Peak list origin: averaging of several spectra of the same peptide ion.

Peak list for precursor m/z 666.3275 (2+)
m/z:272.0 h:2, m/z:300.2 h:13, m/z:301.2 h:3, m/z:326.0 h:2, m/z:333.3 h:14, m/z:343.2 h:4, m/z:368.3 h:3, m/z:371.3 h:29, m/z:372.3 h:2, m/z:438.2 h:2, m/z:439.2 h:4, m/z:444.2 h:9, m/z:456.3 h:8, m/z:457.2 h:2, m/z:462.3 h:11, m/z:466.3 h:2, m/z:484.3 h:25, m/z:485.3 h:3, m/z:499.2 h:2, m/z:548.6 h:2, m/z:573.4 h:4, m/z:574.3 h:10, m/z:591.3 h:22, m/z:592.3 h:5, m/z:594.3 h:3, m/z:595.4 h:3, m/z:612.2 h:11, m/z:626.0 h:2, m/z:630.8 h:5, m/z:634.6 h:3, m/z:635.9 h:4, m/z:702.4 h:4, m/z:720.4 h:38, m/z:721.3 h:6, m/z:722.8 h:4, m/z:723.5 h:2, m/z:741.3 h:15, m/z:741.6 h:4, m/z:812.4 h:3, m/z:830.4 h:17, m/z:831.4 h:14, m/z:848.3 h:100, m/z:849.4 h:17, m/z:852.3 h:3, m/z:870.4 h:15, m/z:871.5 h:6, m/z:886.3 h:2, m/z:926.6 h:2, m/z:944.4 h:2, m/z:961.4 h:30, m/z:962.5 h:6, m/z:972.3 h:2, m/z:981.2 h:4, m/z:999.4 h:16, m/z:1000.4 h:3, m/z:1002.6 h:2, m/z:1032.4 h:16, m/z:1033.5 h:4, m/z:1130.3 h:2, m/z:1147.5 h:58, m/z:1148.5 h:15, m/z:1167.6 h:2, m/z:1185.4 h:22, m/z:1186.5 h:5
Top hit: AIDAIQEEEWK [confident, 99%]
PTMs: none; Molecular formula: C59H90N14O21; Theoretical neutral mass: 1330.6405 Da; Intensity explained: 89%; Bonds covered: 10 of 10; Protein's organism: Schizosaccharomyces pombe; Order taken from the database: none
Explained peaks:
y6	848.3
y9	1147.5
y5	720.4
y7	961.4
b4	371.3
b5	484.3
y4	591.3
b10	1185.4
y6-H2O	830.4
y6 isotope	849.4
y8	1032.4
b9	999.4
b8	870.4
y9 isotope	1148.5
b7	741.3
y2	333.3
b3	300.2
y3	462.3
b6	612.2
y9 2+ or y4-NH3	574.3
y3-H2O	444.2
a5	456.3
b8 isotope	871.5
y7 isotope	962.5
y5 isotope	721.3
b10 isotope	1186.5
y10 2+	630.8
y4 isotope	592.3
y5-H2O	702.4
y8 isotope	1033.5
a4	343.2
b9 isotope	1000.4
b8-H2O	852.3
b6-NH3	595.4
b6-H2O	594.3
b5 isotope	485.3
b10-H2O	1167.6
b4 isotope	372.3
y7-NH3	944.4
b5-H2O	466.3
a3	272.0

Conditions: Species sampled: Schizosaccharomyces pombe. The spectra were recorded with CID fragmentation. MS2 resolution: low (0.5 m/z tolerance).